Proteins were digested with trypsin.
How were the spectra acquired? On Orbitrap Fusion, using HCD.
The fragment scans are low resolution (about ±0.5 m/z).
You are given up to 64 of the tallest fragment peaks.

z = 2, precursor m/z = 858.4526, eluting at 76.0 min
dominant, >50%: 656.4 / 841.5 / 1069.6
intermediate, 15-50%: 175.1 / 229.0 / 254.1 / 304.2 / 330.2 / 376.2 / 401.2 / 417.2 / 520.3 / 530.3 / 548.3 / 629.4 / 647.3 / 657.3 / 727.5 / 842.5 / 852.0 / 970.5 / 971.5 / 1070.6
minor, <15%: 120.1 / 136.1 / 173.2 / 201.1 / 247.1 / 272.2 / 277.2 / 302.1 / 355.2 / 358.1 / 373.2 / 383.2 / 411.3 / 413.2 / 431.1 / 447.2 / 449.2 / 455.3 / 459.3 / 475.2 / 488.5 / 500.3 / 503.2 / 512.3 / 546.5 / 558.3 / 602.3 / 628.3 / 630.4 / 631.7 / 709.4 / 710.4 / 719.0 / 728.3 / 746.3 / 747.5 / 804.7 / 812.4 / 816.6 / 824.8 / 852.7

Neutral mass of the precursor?
Neutral mass = 2 × (m/z − 1.00728) = 1714.891 Da.

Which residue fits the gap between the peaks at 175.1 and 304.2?
Here the gap is 129.1, a match for glutamate (E) with its residue mass of 129.0.

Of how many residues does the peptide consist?
Peptide length = 16 residues.

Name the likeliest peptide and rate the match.
ATVEFVVENAPAAIER - 99%

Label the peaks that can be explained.
175.1 y1; 304.2 y2; 417.2 y3; 656.4 y6; 727.5 y7; 841.5 y8; 970.5 y9; 1069.6 y10; 173.2 b2; 272.2 b3; 401.2 b4; 548.3 b5; 647.3 b6; 746.3 b7; 709.4 y7-18; 710.4 y7-17; 254.1 b3-18; 383.2 b4-18; 530.3 b5-18; 629.4 b6-18; 373.2 a4; 520.3 a5; 120.1 imm F; 630.4 b6-18 isotope; 657.3 y6 isotope; 842.5 y8 isotope; 1070.6 y10 isotope

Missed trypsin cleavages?
None were missed.

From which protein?
L-aspartate oxidase (nadB, A0A147HWP7, Sphingomonas sanguinis), residues 76 to 91 (other genes whose proteins hold it: 1).

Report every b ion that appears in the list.
b2, b3, b4, b5, b6 and b7.